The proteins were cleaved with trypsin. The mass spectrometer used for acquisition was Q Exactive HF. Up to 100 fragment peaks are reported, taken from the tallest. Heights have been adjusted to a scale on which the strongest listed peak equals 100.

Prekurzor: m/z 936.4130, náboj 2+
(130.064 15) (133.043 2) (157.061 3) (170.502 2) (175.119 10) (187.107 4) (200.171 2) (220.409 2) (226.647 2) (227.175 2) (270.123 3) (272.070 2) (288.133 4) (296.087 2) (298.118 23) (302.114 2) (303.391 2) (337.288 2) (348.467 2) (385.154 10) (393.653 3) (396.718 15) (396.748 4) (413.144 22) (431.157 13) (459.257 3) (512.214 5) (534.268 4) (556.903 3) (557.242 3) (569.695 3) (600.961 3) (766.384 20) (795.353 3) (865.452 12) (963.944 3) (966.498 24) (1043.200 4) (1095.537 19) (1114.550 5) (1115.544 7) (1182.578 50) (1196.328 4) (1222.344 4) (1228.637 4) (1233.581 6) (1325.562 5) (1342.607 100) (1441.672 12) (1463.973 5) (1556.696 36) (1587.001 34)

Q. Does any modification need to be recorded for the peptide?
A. Yes. Modification(s): carbamidomethylation on C5.

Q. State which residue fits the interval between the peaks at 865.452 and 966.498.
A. A residue mass of 101.048, that of threonine (T), matches the observed gap of 101.046.

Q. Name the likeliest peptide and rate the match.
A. {"EWDVC(cam)SETVNTNYVR": 0.99}

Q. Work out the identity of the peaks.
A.
133.04: imm C(cam)
175.12: y1+
288.13: a2+
298.12: b2-H2O+
302.11: internal-WD
413.14: b3-H2O+
431.16: b3+
512.21: b4-H2O+
534.27: y4-NH3+
766.38: y6+
865.45: y7+
966.50: y8+
1095.54: y9+
1182.58: y10+
1325.56: y11-NH3+
1342.61: y11+
1441.67: y12+
1556.70: y13+

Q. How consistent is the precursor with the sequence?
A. Compared with the calculated m/z (936.4151), the error amounts to -2.2 ppm.